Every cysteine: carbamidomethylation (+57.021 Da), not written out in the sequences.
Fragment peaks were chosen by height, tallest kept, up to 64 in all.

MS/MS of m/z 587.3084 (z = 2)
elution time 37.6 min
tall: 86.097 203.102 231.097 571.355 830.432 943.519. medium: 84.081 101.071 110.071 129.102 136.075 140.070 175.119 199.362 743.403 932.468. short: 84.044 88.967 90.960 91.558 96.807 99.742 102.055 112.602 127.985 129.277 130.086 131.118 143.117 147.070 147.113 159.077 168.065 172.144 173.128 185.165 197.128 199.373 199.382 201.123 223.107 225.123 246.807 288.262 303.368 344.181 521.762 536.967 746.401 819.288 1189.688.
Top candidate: TELSGDPVISR
Confidence: 99%
Formula: C49H84N14O19
Theoretical neutral mass: 1172.6037 Da
Precursor error: -1.3 ppm
Intensity explained: 69%
Taxon: Schistosoma mansoni
Residues whose order the peaks leave open: T1-E2, G5-D6, P7-S10
Ion assignments: y5+ 571.355, y8+ 830.432, immonium L/I 86.097, b2+ 231.097, a2+ 203.102, y9+ 943.519, y7+ 743.403, y1+ 175.119, internal-LS-CO 173.128, internal-LS 201.123, internal-PV 197.128, immonium E-H2O 84.044, b3+ 344.181, immonium E 102.055

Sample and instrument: This sample is of Schistosoma mansoni origin. Conditions of this sample: material: esophageal fragment of adult worm; time: adult, 45 days after mouse infection. Proteins were digested with trypsin. Measurements were performed with Q Exactive HF as the instrument.